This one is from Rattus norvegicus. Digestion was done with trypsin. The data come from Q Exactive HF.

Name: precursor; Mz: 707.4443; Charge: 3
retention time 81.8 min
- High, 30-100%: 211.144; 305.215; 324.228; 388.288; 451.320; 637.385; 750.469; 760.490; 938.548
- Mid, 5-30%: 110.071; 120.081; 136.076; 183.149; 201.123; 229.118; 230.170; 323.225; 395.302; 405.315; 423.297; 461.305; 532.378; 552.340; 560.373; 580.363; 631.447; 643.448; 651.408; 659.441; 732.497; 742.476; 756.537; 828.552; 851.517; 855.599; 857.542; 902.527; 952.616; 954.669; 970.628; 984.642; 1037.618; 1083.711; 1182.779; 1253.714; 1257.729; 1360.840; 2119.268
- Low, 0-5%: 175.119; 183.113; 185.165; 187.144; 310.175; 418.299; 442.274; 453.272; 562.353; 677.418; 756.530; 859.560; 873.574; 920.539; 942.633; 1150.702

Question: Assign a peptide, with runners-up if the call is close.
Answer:
  EVVK[+304.2071]PLLVSTLGEK[+304.2071] (prob. 0.99)

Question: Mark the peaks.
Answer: 637.385 (y3), 760.490 (b4), 451.320 (y1), 938.548 (y6), 750.469 (y4), 211.144 (int. PL), 324.228 (int. PLL), 305.215 (whole tag), 1083.711 (b7), 580.363 (y2), 742.476 (b11++), 183.149 (int. PL-CO), 532.378 (int. VK[+304.2071]), 201.123 (a2), 851.517 (y5), 1037.618 (y7), 229.118 (b2), 631.447 (int. VVK[+304.2071]), 970.628 (b6), 423.297 (int. PLLV), 1182.779 (b8), 643.448 (int. K[+304.2071]PL), 732.497 (a4), 952.616 (b6-H2O), 857.542 (b5), 1360.840 (y10), 1150.702 (y8), 677.418 (b10-NH3++), 310.175 (b3-H2O), 920.539 (y6-H2O), 942.633 (a6), 562.353 (y2-H2O), 756.530 (int. K[+304.2071]PLL)

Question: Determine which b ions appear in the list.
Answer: b2, b4, b5, b6, b7, b8 and b11.